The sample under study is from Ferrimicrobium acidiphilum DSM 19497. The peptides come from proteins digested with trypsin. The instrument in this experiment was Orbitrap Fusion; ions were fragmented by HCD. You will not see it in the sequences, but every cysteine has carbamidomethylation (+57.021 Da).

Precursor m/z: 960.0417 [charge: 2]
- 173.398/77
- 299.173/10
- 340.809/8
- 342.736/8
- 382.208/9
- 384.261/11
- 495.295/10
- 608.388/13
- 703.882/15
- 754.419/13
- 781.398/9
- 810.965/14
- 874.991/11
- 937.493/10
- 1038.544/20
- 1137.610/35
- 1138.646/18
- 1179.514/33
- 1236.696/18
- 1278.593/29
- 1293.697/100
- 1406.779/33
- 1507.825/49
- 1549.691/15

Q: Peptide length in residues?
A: Number of residues: 19.

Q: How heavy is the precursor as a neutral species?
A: Mass (neutral) 1918.069 Da, computed as (m/z − 1.00728) × 2.

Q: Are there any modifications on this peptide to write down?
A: None to report.

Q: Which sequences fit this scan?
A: GIGALTIGVVTRPFGFEGK
Posterior probability: 99%

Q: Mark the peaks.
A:
| m/z | ion |
|---|---|
| 781.398 | y(7) |
| 937.493 | y(8) +R |
| 1038.544 | y(9) +T |
| 1137.610 | y(10) +V |
| 1236.696 | y(11) +V |
| 1293.697 | y(12) +G |
| 1406.779 | y(13) +I |
| 703.882 | y(13)(2+) |
| 1507.825 | y(14) +T |
| 754.419 | y(14)(2+) |
| 810.965 | y(15)(2+) +L |
| 874.991 | y(17)(2+) +GA |
| 299.173 | b(4) |
| 495.295 | b(6)-H2O |
| 608.388 | b(7)-H2O |

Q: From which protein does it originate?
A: Cell division protein FtsZ (ftsZ, A0A0D8FTN2), residues 120 to 138.

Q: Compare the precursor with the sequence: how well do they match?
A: The theoretical value, m/z 960.0411, yields a relative error of +0.6 ppm.

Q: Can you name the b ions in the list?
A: b4.

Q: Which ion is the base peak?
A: What appears at m/z 1293.697 is y(12), namely the last 12 residues (GVVTRPFGFEGK), charge 1+.